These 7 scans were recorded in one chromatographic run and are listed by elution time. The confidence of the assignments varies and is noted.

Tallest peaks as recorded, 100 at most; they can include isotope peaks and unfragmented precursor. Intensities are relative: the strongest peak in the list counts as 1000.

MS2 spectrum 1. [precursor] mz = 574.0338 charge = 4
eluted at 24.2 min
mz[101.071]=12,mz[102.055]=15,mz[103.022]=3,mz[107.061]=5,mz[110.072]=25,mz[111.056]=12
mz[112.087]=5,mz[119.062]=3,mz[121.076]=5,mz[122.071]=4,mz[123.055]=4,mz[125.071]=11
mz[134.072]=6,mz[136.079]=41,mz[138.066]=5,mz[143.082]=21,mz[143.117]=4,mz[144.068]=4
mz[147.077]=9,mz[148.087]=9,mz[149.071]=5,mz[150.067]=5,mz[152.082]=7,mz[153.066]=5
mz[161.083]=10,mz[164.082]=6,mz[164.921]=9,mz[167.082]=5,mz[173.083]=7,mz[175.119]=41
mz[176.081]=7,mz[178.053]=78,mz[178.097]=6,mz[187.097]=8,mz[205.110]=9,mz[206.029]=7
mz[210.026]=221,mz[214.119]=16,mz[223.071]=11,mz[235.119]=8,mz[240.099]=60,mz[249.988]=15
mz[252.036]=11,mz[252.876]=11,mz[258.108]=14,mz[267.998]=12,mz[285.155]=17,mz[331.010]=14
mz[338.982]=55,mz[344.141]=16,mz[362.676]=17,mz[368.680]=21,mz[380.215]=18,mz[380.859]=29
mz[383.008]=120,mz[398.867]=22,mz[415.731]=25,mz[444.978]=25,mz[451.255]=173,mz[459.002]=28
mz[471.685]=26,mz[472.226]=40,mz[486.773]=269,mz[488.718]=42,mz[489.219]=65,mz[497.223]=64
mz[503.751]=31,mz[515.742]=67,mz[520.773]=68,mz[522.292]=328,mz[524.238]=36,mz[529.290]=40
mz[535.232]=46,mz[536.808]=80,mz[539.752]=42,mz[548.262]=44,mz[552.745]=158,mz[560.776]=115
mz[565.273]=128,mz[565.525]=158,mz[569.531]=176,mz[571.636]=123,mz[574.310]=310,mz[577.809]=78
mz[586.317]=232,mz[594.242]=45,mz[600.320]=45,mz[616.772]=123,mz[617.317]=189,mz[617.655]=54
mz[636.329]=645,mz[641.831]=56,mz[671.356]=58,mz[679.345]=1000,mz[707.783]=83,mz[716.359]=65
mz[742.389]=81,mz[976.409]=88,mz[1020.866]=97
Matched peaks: 175.12: y1 +R | 380.22: y7++ | 415.73: y8++ +A | 451.26: y9++ +A | 486.77: y10++ +A | 522.29: y11++ +A | 586.32: y12++ +Q | 571.64: y16+++ | 617.32: y17+++ +H | 636.33: y18+++ +G | 679.35: y19+++ +E | 258.11: b2 +EQ | 529.29: y4-NH3 | 600.32: y5-NH3 | 671.36: y6-NH3 | 742.39: y7-NH3 | 577.81: y12-NH3++ | 641.83: y13-NH3++ | 240.10: b2-H2O | 976.41: b8-H2O | 488.72: b8-H2O++ | 552.75: b9-H2O++ | 616.77: b10-H2O++ | 102.06: a1 | 569.53: p-H2O++++ | 143.08: int. AA | 214.12: int. AAA | 285.16: int. AAAA | 101.07: Imm-Q | 110.07: Imm-H | 112.09: Imm-R-NH3 | 617.66: y17+++ iso1
Candidate peptides:
1. EQEGHRQEQQAAAAAAASQRR	0.99
Modifications: none
Theoretical neutral mass: 2292.1068 Da
Backbone bonds with an ion: 11 of 20
Protein match: AB hydrolase-1 domain-containing protein (CHLRE_06g278119v5, A0A2K3DNW7)
Protein positions: 215-235
Measured neutral mass: 2292.106 Da
Order not shown by the fragments: E1-Q2, R6-Q9, A15-R20

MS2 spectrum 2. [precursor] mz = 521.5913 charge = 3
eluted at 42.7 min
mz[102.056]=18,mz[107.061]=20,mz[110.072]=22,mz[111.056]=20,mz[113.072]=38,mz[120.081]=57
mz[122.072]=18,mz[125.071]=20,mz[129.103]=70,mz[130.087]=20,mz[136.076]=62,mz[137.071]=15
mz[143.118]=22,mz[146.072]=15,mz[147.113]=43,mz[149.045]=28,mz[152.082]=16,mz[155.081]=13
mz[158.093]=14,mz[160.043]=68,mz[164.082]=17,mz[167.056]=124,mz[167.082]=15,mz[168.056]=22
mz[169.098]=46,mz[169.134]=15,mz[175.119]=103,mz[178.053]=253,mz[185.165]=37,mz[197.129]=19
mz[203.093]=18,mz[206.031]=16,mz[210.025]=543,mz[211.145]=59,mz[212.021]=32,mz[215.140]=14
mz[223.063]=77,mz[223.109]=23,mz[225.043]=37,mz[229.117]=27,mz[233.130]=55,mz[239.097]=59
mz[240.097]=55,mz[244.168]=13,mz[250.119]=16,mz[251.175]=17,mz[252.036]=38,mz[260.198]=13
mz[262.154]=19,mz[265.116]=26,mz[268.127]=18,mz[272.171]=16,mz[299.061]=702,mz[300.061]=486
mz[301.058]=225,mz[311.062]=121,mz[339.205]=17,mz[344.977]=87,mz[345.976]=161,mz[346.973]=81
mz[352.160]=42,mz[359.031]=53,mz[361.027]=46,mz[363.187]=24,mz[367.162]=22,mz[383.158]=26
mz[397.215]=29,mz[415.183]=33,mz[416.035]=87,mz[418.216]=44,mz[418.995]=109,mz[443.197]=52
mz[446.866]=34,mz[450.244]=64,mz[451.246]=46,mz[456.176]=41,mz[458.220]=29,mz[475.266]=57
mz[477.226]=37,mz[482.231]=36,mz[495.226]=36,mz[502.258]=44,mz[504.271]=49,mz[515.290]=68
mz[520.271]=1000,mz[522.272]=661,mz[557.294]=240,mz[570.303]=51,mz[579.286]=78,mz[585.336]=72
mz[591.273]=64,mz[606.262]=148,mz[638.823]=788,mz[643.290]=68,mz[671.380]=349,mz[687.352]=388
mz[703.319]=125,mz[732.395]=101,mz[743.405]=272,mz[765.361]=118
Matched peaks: no ion series assigned
Candidate peptides: no peptide assigned
Measured neutral mass: 1561.752 Da

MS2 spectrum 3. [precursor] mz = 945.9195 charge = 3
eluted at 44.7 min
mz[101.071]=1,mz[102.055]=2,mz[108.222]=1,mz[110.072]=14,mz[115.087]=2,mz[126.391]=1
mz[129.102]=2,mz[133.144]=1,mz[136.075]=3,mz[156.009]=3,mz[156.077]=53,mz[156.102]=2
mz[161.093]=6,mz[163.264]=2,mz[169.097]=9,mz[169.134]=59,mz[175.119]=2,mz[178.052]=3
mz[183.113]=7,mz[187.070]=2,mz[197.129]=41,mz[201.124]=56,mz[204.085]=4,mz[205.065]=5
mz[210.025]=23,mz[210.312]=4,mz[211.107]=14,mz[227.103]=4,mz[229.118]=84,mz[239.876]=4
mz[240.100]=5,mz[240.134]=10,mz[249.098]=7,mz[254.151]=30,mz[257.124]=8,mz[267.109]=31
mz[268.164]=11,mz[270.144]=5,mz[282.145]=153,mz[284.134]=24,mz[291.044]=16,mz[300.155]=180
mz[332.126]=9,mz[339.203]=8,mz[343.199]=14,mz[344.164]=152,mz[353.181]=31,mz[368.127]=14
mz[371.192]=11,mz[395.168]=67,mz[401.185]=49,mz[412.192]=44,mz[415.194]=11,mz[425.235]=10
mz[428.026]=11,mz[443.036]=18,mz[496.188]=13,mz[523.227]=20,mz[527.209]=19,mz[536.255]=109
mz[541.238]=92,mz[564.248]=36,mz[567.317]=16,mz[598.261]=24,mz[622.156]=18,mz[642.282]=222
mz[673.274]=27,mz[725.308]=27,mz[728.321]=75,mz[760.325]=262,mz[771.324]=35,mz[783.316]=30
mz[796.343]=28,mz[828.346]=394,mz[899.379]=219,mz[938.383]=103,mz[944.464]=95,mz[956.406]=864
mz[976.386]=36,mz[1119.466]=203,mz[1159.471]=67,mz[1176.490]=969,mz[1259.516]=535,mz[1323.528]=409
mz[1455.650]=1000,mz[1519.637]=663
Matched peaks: no ion series assigned
Candidate peptides: unassigned
Measured neutral mass: 2834.737 Da

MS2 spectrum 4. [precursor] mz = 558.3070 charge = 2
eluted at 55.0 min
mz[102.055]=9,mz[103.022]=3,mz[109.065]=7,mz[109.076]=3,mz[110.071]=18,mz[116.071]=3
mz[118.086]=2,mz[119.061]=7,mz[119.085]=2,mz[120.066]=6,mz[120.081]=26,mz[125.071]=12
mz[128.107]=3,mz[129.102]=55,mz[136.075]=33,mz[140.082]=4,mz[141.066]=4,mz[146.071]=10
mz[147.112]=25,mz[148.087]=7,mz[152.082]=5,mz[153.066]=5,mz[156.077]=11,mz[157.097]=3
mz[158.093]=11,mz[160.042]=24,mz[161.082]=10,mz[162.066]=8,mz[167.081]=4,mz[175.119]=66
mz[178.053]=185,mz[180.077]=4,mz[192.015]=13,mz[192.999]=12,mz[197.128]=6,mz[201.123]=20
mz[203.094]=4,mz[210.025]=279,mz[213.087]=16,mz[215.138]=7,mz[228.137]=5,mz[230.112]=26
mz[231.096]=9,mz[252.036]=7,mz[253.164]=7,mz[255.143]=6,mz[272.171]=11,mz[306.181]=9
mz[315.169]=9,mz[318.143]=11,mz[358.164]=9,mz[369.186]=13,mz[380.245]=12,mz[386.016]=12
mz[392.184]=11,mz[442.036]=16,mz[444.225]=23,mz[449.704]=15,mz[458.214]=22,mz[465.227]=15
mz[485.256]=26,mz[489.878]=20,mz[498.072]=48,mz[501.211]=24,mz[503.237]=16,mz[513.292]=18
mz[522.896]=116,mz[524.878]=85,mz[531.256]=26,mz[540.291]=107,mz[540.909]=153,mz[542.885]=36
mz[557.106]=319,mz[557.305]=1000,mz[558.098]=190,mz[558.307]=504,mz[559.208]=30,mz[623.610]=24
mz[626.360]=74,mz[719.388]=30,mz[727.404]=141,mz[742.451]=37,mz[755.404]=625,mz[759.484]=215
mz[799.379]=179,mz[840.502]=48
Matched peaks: no ion series assigned
Candidate peptides: not identified
Measured neutral mass: 1114.599 Da

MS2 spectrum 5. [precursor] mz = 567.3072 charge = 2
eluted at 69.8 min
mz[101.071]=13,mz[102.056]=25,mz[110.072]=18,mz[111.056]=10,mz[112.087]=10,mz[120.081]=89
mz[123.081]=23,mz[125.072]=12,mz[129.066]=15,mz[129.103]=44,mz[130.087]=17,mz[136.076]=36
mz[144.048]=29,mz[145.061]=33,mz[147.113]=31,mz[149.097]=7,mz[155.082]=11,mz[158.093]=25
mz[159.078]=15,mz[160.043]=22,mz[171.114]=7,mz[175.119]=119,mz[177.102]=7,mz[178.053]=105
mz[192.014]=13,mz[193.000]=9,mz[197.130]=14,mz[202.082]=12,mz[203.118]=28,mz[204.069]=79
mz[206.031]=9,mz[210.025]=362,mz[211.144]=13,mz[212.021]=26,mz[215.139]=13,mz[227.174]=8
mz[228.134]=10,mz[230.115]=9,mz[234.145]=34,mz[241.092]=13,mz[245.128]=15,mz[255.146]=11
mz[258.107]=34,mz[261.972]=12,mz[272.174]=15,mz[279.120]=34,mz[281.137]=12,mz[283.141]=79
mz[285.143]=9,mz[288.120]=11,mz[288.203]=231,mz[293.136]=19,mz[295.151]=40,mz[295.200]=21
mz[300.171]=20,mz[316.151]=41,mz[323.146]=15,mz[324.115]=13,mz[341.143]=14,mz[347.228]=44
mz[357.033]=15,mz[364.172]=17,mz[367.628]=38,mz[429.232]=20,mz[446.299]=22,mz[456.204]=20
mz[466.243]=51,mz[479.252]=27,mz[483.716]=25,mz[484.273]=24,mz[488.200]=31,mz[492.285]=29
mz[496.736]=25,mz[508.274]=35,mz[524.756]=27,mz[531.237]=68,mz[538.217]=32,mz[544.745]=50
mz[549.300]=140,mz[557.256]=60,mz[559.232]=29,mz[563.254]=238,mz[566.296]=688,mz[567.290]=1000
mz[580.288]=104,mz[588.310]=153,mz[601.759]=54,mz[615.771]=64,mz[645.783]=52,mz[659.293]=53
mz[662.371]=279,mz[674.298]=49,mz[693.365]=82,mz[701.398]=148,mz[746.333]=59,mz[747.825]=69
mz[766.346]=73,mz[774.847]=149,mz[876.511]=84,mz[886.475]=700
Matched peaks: 147.11: y1 +K | 234.15: y2 +S | 347.23: y3 +L | 446.30: y4 +V | 662.37: y6 +SE | 876.51: y8 +TL | 129.07: b2 +AG | 258.11: b3 +E | 129.10: y1-H2O | 130.09: y1-NH3 | 111.06: b2-H2O | 341.14: b4-H2O | 101.07: a2 | 230.12: a3 | 102.06: Imm-E
Candidate peptides:
1. AGETLSEVLSK	0.90
Modifications: none
Theoretical neutral mass: 1132.5976 Da
Backbone bonds with an ion: 7 of 10
Protein match: LysM domain-containing protein (CHLRE_09g393765v5, A8J094)
Protein positions: 103-113
Measured neutral mass: 1132.600 Da
Order not shown by the fragments: A1-G2, T4-L5, S6-E7

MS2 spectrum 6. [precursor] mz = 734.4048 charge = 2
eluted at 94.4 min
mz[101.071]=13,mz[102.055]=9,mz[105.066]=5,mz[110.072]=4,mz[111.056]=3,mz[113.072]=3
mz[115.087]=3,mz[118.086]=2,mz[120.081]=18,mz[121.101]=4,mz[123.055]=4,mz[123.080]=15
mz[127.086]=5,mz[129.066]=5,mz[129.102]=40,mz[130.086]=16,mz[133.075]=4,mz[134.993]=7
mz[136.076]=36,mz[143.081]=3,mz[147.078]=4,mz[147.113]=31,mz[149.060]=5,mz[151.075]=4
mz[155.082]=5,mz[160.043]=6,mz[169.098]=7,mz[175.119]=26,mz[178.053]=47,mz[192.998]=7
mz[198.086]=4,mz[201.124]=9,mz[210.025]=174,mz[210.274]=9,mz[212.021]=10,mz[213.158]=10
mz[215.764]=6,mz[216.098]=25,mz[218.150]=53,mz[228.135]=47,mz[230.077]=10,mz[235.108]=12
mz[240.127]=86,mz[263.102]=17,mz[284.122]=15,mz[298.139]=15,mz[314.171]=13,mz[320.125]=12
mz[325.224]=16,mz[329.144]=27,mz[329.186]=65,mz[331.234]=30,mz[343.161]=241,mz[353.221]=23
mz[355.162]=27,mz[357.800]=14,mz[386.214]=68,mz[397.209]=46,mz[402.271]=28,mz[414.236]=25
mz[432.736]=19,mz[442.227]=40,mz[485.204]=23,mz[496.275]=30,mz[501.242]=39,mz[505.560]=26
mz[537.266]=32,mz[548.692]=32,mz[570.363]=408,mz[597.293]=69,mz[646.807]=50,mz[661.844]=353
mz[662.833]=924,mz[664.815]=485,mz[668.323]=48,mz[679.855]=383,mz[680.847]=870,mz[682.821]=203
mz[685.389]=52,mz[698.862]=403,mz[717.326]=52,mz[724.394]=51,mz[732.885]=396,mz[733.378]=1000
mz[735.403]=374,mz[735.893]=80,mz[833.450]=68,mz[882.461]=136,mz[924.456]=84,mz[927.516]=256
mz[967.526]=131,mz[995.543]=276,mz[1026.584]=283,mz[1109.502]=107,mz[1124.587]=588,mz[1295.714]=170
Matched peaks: 147.11: y1 +K | 218.15: y2 +A | 331.23: y3 +I | 402.27: y4 +A | 570.36: y6 +PA | 685.39: y7 +D | 927.52: y9 +LE | 1026.58: y10 +V | 228.14: b2 +LN | 343.16: b3 +D | 442.23: b4 +V | 129.10: y1-H2O | 130.09: y1-NH3 | 201.12: y2-NH3 | 414.24: a4 | 102.06: Imm-E
Candidate peptides:
1. LNDVVLEDPAAIAK	0.99
Modifications: none
Theoretical neutral mass: 1466.7981 Da
Backbone bonds with an ion: 10 of 13
Protein match: NAD-dependent epimerase/dehydratase domain-containing protein (CHLRE_16g650000v5, A8J9I9)
Protein positions: 45-58
Measured neutral mass: 1466.795 Da
Order not shown by the fragments: L1-N2, L6-E7, P9-A10

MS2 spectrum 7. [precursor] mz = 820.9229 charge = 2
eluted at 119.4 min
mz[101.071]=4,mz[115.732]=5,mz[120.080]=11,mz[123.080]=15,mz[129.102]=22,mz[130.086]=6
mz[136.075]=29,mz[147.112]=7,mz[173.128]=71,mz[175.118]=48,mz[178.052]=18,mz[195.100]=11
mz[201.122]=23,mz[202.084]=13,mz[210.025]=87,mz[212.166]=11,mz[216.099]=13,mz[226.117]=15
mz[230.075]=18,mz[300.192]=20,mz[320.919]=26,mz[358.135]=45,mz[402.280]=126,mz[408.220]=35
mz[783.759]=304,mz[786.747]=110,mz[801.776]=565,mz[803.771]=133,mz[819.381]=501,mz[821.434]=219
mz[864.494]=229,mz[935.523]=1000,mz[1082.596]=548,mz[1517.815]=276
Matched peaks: no ion series assigned
Candidate peptides: unknown
Measured neutral mass: 1639.831 Da

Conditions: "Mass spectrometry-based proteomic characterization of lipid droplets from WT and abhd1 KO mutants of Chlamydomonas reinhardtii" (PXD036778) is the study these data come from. Organism of origin: Chlamydomonas reinhardtii. Lipid droplets isolated by sucrose gradient flotation from French-press lysed N-starved cells, detergent and salt washed, trypsin digested, nanoLC-MS/MS on Q Exactive HF, label-free. Enzyme used for proteolysis: trypsin. Source instrument: Q Exactive HF.